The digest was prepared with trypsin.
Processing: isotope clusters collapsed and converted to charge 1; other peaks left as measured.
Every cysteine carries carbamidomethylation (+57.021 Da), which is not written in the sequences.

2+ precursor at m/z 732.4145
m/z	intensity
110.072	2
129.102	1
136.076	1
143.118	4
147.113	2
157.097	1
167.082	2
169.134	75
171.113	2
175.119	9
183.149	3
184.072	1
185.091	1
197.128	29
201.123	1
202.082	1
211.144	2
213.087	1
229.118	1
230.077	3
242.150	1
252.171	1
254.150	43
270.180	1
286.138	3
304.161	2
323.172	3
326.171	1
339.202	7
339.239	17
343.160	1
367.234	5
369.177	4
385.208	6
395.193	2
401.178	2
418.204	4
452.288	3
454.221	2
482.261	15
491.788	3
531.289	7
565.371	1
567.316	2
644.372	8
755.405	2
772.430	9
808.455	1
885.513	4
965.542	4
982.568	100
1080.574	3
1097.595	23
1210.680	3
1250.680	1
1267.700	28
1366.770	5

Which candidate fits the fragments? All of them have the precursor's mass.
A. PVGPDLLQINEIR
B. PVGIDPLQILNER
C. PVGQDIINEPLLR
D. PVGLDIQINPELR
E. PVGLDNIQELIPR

Chosen: B (PVGIDPLQILNER).

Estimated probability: 0.99
Matched peaks: {"y1": 175.119, "y2": 304.161, "y3": 418.204, "y4": 531.289, "y5": 644.372, "y6": 772.430, "y7": 885.513, "y8": 982.568, "y8 2+": 491.788, "y9": 1097.595, "y10": 1210.680, "y11": 1267.700, "y12": 1366.770, "b2": 197.128, "b3": 254.150, "b4": 367.234, "b5": 482.261, "y3-NH3": 401.178, "y6-NH3": 755.405, "y8-NH3": 965.542, "y9-NH3": 1080.574, "y11-NH3": 1250.680, "a2": 169.134, "a4": 339.239, "internal VG-CO": 129.102, "internal GI-CO": 143.118, "internal VG": 157.097, "internal GI": 171.113, "internal PL-CO": 183.149, "internal DP-CO": 185.091, "internal ID-CO": 201.123, "internal PL": 211.144, "internal DP": 213.087, "internal ID": 229.118, "internal LQ": 242.150, "internal VGI": 270.180, "internal GID": 286.138, "internal IDP": 326.171, "internal PLQ": 339.202, "internal VGID": 385.208, "internal PLQI": 452.288, "internal PLQIL": 565.371}